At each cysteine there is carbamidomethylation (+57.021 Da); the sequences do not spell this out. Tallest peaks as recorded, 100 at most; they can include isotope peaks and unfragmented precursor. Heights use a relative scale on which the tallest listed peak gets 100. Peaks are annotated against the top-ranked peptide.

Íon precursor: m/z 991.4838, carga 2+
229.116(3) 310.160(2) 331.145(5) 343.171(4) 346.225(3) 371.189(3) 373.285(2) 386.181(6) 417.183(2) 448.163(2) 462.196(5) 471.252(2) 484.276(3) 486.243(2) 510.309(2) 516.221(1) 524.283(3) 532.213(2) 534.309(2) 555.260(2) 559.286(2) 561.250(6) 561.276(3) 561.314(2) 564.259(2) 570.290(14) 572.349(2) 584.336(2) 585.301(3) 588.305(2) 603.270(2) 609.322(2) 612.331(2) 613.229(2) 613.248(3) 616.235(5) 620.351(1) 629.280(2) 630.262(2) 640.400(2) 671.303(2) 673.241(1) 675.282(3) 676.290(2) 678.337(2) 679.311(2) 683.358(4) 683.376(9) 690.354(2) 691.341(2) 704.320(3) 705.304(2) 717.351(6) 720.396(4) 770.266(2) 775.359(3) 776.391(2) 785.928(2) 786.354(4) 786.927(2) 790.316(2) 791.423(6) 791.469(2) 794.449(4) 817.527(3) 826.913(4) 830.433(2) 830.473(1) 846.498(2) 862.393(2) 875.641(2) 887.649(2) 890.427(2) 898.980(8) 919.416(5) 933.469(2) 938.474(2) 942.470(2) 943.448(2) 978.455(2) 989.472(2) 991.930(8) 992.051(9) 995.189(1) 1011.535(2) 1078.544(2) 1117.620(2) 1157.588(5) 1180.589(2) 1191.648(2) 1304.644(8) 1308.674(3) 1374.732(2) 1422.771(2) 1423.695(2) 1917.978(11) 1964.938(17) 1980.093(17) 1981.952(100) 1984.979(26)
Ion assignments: b3 = 331.145, y3 = 373.285, b5 = 561.250, b6 = 675.282, b6+i = 676.290, y6 = 720.396, y7 = 791.423, y8 = 938.474, p = 1981.952
Proposed sequence: IGCMVNGAGLAM(+15.99)ATMDIIK (about even)

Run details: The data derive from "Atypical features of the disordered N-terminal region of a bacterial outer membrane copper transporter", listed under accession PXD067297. Taxon: Caulobacter vibrioides NA1000. Recorded for this sample: strain: NA1000; medium: PYE. The peptides come from proteins digested with trypsin. These spectra were measured on timsTOF Pro.